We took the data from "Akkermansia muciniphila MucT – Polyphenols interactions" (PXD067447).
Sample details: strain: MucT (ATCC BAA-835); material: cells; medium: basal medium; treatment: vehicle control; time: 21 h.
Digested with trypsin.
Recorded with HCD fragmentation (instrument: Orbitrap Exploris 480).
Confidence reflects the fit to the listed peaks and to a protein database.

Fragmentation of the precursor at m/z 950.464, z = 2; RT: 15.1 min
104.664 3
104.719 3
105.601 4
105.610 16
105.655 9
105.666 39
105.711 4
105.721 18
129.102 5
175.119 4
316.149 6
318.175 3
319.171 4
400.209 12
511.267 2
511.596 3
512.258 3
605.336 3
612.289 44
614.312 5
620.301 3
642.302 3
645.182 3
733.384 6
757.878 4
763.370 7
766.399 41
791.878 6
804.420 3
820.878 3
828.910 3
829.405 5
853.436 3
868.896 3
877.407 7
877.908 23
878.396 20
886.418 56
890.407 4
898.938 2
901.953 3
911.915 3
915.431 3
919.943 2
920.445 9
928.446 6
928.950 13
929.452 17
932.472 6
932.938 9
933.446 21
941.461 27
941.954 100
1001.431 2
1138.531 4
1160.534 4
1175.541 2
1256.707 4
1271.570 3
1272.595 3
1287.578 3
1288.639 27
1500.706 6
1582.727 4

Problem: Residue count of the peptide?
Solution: It has 16 residues.

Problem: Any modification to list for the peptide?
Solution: None.

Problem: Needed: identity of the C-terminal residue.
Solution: K = lysine.

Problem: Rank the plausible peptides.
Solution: WGRPDLRENYTGHGNK
Confidence in the match: 0.99
Also possible: none

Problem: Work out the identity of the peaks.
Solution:
318.175  y3
512.258  y5
890.407  y8
1175.541  y10
1288.639  y11
1500.706  y13
828.910  y14(2+)
400.209  b3
612.289  b5
1582.727  b13
791.878  b13(2+)
877.407  b15(2+)
129.102  y1-18
1001.431  y9-18
868.896  b15-17(2+)
941.461  p-18(2+)
941.954  p-17(2+)
829.405  y14(2+) iso1

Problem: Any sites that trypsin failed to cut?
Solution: 1 missed, following R7.

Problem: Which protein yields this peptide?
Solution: Vitamin B12-dependent ribonucleotide reductase (Amuc_1970, B2UNR7), residues 165 to 180.

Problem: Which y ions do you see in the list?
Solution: y3, y5, y8, y10, y11, y13 and y14.

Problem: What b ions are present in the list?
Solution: b3, b5, b13 and b15.